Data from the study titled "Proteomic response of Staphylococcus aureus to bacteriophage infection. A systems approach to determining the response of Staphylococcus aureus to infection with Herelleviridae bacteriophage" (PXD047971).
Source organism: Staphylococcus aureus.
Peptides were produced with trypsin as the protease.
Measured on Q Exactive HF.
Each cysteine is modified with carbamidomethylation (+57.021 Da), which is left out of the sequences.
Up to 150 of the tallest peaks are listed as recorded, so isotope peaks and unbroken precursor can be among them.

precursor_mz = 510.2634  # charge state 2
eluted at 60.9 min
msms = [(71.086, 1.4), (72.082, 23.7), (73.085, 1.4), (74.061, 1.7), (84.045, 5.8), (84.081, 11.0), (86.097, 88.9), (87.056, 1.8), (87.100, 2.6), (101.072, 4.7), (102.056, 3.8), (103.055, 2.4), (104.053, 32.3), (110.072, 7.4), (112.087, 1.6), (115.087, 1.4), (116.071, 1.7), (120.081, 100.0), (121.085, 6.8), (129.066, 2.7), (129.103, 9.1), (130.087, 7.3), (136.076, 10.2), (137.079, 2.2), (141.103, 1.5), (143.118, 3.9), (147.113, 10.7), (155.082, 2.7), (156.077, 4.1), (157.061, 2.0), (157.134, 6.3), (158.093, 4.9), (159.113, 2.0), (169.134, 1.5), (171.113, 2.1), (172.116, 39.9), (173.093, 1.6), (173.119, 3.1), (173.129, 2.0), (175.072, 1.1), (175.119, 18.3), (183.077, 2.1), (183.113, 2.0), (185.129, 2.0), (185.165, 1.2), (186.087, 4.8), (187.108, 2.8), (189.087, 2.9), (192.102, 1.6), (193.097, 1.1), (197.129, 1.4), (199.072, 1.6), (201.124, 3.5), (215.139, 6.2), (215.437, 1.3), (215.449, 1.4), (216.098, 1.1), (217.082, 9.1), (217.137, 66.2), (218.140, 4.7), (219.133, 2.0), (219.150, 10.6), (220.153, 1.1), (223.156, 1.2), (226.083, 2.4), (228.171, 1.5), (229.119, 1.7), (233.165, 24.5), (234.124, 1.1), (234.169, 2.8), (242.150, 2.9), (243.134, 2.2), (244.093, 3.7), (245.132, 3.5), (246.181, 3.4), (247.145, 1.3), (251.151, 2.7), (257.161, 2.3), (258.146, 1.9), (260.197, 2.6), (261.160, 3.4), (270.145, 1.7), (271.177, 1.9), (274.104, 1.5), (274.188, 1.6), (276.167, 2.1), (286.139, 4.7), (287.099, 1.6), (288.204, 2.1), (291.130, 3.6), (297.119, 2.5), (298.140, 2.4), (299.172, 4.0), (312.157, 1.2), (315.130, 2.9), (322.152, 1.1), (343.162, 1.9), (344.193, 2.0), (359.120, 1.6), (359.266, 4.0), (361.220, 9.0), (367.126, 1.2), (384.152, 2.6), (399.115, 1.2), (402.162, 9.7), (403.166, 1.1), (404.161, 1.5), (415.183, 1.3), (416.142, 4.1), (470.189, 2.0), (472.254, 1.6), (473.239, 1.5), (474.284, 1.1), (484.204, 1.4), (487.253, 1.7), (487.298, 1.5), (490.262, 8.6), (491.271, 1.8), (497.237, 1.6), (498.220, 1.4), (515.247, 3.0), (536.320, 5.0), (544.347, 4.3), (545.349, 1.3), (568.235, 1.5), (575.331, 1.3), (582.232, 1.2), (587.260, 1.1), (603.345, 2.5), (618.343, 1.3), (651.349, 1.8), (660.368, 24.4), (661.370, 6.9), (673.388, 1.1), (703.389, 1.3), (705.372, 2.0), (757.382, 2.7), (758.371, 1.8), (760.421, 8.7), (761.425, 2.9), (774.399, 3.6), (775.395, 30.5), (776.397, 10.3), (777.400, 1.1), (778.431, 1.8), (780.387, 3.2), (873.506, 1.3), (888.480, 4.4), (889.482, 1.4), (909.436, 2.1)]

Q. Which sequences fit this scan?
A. MIDGIESVR (confidence 99%)

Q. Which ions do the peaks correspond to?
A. imm V (72.082), imm V isotope (73.085), imm E-H2O (84.045), imm L/I (86.097), imm L/I isotope (87.100), imm E (102.056), imm M (104.053), imm R-NH3 (112.087), internal-GI-CO (143.118), y1-NH3 (158.093), internal-SV-CO (159.113), internal-GI (171.113), y1 (175.119), internal-SV (187.108), internal-ES-CO (189.087), internal-ES-H2O (199.072), internal-ID-CO (201.124), internal-IE-CO (215.139), internal-ES (217.082), a2 (217.137), a2 isotope (218.140), internal-ID (229.119), internal-IE (243.134), b2 (245.132), y2-NH3 (257.161), y2 (274.188), internal-IDG (286.139), y3-NH3 (344.193), y3 (361.220), internal-DGIE (415.183), y4-H2O (472.254), y4-NH3 (473.239), y4 (490.262), y5 (603.345), y6 (660.368), y6 isotope (661.370), y7-H2O (757.382), y7-NH3 (758.371), y7 (775.395), y7 isotope (776.397), y7 2nd isotope (777.400), y8 (888.480), y8 isotope (889.482)

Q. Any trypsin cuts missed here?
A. No.